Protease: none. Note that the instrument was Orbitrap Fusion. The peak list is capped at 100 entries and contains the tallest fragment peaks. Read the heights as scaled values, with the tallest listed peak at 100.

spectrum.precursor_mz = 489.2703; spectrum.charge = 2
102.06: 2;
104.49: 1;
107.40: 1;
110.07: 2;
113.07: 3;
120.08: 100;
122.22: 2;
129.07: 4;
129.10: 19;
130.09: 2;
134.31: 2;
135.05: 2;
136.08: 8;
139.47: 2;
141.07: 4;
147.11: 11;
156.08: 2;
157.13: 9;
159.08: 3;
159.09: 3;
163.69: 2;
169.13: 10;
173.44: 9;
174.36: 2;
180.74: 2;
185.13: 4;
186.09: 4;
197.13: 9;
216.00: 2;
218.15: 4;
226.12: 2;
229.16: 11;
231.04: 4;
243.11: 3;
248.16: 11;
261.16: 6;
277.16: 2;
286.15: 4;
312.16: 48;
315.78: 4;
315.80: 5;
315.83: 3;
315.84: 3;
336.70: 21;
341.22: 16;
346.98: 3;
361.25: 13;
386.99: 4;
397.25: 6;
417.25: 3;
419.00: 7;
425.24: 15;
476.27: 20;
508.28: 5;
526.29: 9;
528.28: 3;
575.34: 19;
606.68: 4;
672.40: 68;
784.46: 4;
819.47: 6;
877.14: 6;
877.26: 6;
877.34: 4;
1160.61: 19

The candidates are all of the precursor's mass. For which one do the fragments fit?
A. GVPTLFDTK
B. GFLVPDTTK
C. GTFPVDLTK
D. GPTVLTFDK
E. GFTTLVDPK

The answer is C.

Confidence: high
Peak assignments: [(120.08, "imm F"), (129.10, "y1-18"), (130.09, "y1-17"), (141.07, "b2-18"), (147.11, "y1"), (159.08, "b2"), (169.13, "internal-PV-28"), (197.13, "internal-PV"), (248.16, "y2"), (312.16, "internal-PVD"), (336.70, "y6^2+"), (361.25, "y3"), (425.24, "internal-PVDL"), (476.27, "y4"), (526.29, "internal-PVDLT"), (575.34, "y5"), (672.40, "y6"), (819.47, "y7")]